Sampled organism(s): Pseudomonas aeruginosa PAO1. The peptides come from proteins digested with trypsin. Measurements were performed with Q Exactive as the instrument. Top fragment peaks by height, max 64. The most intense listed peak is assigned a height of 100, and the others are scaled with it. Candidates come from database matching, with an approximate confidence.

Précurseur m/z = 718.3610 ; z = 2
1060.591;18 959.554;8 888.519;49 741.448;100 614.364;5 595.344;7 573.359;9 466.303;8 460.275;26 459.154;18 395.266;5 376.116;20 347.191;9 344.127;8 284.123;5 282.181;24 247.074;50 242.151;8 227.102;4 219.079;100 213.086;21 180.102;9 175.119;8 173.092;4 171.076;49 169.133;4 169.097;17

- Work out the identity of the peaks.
  169.097 (internal-PA), 173.092 (internal-TA), 219.079 (a2+), 247.074 (b2+), 282.181 (internal-PAL), 347.191 (y3+), 376.116 (b3+), 395.266 (internal-PALL), 459.154 (b4-H2O+), 460.275 (y4+), 466.303 (internal-PALLA), 573.359 (y5+), 595.344 (internal-PALLAE), 741.448 (y7+), 888.519 (y8+), 959.554 (y9+), 1060.591 (y10+)

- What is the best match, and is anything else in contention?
  DMETAFPALLAEK
Estimated confidence: confident
Other candidates: -

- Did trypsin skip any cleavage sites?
  No missed cleavages.

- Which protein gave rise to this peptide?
  NAD-specific glutamate dehydrogenase (gdhB, Q9HZE0), residues 1307 to 1319.

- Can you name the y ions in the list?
  y3, y4, y5, y7, y8, y9 and y10.